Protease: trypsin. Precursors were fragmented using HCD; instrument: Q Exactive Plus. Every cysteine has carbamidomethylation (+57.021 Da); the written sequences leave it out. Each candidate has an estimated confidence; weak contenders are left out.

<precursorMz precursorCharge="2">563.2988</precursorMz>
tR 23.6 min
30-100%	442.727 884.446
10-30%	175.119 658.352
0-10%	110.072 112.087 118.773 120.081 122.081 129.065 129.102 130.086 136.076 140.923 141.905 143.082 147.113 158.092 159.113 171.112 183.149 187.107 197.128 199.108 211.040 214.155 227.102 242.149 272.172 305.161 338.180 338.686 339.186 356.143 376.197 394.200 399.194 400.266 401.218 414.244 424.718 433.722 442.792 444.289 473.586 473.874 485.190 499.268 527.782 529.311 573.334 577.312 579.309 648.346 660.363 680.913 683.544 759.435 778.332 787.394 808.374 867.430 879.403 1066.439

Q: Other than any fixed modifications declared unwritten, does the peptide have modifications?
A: Modifications to report: none.

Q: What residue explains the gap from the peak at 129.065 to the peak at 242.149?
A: Taking the difference yields 113.084, in agreement with leucine or isoleucine (L/I), residue mass 113.084.

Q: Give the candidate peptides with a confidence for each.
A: AGLPEEEKPR (99%)

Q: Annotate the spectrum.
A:
112.087,imm R-17
129.065,b2
158.092,y1-17
171.112,internal GL
175.119,y1
199.108,internal PE-28
214.155,a3
227.102,internal PE
242.149,b3
272.172,y2
356.143,internal PEE
394.200,y6^2+
400.266,y3
433.722,y7-18^2+
442.727,y7^2+
485.190,internal PEEE
499.268,y8^2+
527.782,y9^2+
529.311,y4
658.352,y5
787.394,y6
884.446,y7

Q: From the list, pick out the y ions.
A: y1, y2, y3, y4, y5, y6, y7, y8 and y9.